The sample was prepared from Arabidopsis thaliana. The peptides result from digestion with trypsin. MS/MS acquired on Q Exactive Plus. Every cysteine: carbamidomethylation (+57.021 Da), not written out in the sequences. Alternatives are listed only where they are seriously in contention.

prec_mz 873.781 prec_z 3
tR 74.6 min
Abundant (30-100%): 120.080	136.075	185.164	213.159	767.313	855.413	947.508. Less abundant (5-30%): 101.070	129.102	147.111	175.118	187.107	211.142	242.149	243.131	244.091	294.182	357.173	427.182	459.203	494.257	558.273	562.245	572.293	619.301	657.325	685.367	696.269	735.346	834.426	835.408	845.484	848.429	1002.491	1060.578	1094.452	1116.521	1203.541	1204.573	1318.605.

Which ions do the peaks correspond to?
147.111 y1, 294.182 y2, 494.257 y4, 657.325 y5, 855.413 y7, 1002.491 y8, 1116.521 y9, 1318.605 y11, 213.159 b2, 834.426 b7, 947.508 b8, 1060.578 b9, 129.102 y1-H2O, 185.164 a2, 242.149 int IQ, 243.131 int LE, 244.091 int QD, 357.173 int IQD, 562.245 int PTYAE, 101.070 immonium Q, 120.080 immonium F, 136.075 immonium Y

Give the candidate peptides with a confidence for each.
{"LVYDTLELIIQDSNFPTYAEFK": "very high, 99%"}